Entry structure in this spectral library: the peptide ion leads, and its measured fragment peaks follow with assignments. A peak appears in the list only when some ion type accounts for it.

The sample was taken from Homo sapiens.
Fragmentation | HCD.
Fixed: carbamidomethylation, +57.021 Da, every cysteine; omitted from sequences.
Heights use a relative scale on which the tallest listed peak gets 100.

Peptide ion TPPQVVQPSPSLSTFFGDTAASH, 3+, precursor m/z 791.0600
120.0812	37	imm. F
156.0773	16	y1
157.0973	9	int(PS-CO)
167.0819	8	int(PS-H2O)
185.0925	11	int(PS)
225.0991	8	y2-H2O
243.1093	13	y2
280.1671	10	int(PSL-H2O)
298.1769	7	int(PSL)
314.1454	15	y3
486.2328	17	y5
601.2513	10	y6
622.3557	80	b6
658.2808	86	y7
732.4059	10	b7-H2O
750.4150	100	b7
787.3336	10	y8-H2O
805.3506	92	y8
934.5094	33	b9
952.4177	27	y9
1100.5715	10	b11-H2O
Confidence in the match: firm, 99%

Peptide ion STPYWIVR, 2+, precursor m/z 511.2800
136.0763	7	imm. Y
158.0932	2	y1-NH3
159.0923	4	imm. W
161.0928	13	a2
175.1198	16	y1
189.0879	10	b2
233.1295	62	int(PY-CO)
257.1618	5	y2-NH3
261.1246	20	int(PY)
268.1292	1	b3-H2O
272.1770	4	int(WI-CO)
274.1884	7	y2
300.1721	3	int(WI)
350.1515	4	int(YW)
370.2471	2	y3-NH3
387.2732	20	y3
417.2389	14	y6++
447.2043	9	int(PYW)
463.2347	2	int(YWI)
502.2742	1	parent-H2O++
556.3281	4	y4-NH3
560.2875	3	int(PYWI)
573.3533	100	y4
719.3925	2	y5-NH3
736.4170	56	y5
816.4465	2	y6-NH3
833.4705	36	y6
Confidence in the match: firm, 99%